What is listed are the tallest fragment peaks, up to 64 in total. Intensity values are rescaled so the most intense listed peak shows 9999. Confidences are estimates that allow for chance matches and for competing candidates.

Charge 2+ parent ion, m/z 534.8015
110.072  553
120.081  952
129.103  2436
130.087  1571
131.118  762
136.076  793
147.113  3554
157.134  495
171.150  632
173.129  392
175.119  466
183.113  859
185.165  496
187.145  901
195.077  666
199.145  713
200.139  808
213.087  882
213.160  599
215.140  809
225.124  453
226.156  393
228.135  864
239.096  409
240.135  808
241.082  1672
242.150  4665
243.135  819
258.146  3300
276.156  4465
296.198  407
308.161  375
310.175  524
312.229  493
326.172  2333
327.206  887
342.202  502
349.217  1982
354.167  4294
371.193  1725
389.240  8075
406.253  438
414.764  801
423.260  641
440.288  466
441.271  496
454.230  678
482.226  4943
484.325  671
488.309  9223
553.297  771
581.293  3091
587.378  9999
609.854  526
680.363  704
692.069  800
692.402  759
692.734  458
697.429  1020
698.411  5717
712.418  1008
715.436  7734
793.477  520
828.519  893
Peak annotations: {"y1": 147.11, "y2": 276.16, "y3": 389.24, "y4": 488.31, "y5": 587.38, "y6": 715.44, "y7": 828.52, "y7++": 414.76, "b2": 241.08, "b3": 354.17, "b4": 482.23, "b5": 581.29, "b6": 680.36, "y1-H2O": 129.10, "y1-NH3": 130.09, "y2-H2O": 258.15, "y6-H2O": 697.43, "y6-NH3": 698.41, "y6-H2O++": 349.22, "y7-NH3++": 406.25, "a2": 213.09, "a3": 326.17, "a4": 454.23, "a5": 553.30, "internal-VV-CO": 171.15, "internal-VL-CO": 185.17, "internal-VV": 199.15, "internal-QV-CO": 200.14, "internal-VL": 213.16, "internal-EI-CO": 215.14, "internal-EI-H2O": 225.12, "internal-QV": 228.14, "internal-IQ": 242.15, "internal-EI": 243.14, "internal-VVL": 312.23, "internal-QVV": 327.21, "internal-VLE": 342.20, "internal-EIQ": 371.19, "internal-IQVV": 440.29, "internal-VVLE": 441.27}
Sequences that fit: {"(pyro)-QEIQVVLEK": "confident"}
Calculated monoisotopic mass: 1067.5863 Da | Precursor error: +2.0 ppm | Intensity explained: 86% | Bonds covered: 7 of 8 | Protein's organism: Homo sapiens

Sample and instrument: Taxon: Homo sapiens. Proteolysis was carried out with trypsin. Ion dissociation was performed by HCD.